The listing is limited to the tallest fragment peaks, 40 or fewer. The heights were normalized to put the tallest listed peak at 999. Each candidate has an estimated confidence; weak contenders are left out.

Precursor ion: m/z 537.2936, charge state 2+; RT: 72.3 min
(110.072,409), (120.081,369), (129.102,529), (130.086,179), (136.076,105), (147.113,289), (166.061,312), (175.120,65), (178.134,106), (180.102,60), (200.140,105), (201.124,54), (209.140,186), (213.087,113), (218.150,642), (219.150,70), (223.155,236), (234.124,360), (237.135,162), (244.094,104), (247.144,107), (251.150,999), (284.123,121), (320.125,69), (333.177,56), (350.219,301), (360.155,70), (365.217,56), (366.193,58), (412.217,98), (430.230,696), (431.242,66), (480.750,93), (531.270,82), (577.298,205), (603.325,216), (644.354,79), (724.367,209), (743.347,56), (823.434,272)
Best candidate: LHVFFPDAK - near certain, 99%
Modified residues: none; Bonds covered: 8 of 8; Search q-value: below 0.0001; Species: Helicobacter cinaedi; Stretches of unproven order: none
What each peak is:
imm H: 110.072
imm F: 120.081
y1-H2O: 129.102
y1-NH3: 130.086
y1: 147.113
y2-H2O: 200.140
y2-NH3: 201.124
int HV-CO: 209.140
int PD: 213.087
y2: 218.150
int VF-CO: 219.150
a2: 223.155
int HV: 237.135
int VF: 247.144
b2: 251.150
int PDA: 284.123
y3: 333.177
b3: 350.219
int FPD: 360.155
y7++: 412.217
y4: 430.230
y8++: 480.750
int HVFF: 531.270
y5: 577.298
b5: 644.354
y6: 724.367
y7: 823.434

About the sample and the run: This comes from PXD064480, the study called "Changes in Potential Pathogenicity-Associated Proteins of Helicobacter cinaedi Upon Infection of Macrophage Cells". The sample analysed here came from Helicobacter cinaedi CCUG 18818 = ATCC BAA-847. The sample: strain: ATCC BAA-847. The proteins underwent trypsin digestion. Tandem mass spectra were obtained on Q Exactive HF.